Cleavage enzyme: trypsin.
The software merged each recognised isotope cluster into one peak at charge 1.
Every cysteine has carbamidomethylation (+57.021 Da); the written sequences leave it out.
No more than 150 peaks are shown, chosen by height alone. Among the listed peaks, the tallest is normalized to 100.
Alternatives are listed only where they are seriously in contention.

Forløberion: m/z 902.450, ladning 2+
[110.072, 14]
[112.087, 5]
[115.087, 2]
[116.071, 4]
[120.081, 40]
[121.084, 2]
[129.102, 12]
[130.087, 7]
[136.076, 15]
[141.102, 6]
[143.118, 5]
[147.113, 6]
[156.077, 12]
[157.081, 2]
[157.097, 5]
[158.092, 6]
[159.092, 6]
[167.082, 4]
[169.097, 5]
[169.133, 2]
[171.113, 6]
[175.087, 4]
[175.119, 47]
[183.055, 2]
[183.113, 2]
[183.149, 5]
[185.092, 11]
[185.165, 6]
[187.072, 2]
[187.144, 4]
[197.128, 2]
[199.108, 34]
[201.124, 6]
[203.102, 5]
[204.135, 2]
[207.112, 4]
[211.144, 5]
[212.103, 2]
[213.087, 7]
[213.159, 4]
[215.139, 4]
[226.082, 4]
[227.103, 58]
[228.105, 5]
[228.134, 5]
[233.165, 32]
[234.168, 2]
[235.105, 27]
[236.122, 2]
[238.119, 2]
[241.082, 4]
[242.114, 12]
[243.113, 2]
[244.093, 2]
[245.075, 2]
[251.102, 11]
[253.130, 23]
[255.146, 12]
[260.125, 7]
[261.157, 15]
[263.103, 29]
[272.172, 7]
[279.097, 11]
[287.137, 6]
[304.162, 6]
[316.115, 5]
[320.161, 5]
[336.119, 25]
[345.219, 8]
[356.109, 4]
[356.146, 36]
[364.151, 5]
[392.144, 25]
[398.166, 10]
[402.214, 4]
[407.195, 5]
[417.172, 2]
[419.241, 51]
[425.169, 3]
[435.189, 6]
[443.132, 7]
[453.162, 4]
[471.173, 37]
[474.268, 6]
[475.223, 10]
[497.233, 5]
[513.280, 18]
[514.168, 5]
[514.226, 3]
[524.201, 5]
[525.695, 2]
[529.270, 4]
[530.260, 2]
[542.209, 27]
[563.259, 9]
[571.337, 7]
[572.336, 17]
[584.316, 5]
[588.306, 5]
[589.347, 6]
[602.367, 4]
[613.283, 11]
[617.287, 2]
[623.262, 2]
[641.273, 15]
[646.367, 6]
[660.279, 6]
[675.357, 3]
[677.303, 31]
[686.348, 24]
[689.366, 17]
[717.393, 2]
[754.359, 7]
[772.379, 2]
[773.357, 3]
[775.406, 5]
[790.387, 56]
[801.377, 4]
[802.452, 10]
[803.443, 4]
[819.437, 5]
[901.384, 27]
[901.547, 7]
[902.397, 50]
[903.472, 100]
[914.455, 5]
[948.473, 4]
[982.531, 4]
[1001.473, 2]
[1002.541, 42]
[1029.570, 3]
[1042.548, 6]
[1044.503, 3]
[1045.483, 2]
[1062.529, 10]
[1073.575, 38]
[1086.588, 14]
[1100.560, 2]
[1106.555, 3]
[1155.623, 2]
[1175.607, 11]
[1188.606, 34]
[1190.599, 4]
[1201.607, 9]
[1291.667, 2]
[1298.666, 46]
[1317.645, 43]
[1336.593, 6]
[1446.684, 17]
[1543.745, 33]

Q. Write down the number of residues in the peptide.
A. It contains 15 residues.

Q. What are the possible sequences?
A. FLPEEDAVILNCVER, probability 0.99

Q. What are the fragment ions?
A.
- y6, 790.387
- y1, 175.119
- y11, 1317.645
- y8, 1002.541
- immonium F, 120.081
- y9, 1073.575
- PEED internal, 471.173
- PEE internal, 356.146
- y10, 1188.606
- y13, 1543.745
- a2, 233.165
- y5, 677.303
- PEEDA internal, 542.209
- y12, 1446.684
- PEEDAV internal, 641.273
- b2, 261.157
- y4, 563.259
- y1-NH3, 158.092
- y2-NH3, 287.137
- y2, 304.162
- y5-NH3, 660.279
- immonium R-NH3, 112.087
- EDA internal, 316.115
- y6-NH3, 773.357
- a2 iso1, 234.168
- immonium F iso1, 121.084
- y13++, 772.379

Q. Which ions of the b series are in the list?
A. b2.

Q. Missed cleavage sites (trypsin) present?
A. No missed sites.

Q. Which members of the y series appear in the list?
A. y1, y2, y4, y5, y6, y8, y9, y10, y11, y12 and y13.

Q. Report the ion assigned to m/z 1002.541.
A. Ion y8 is the peak at m/z 1002.541: the last 8 residues (VILNCVER), charge 1+.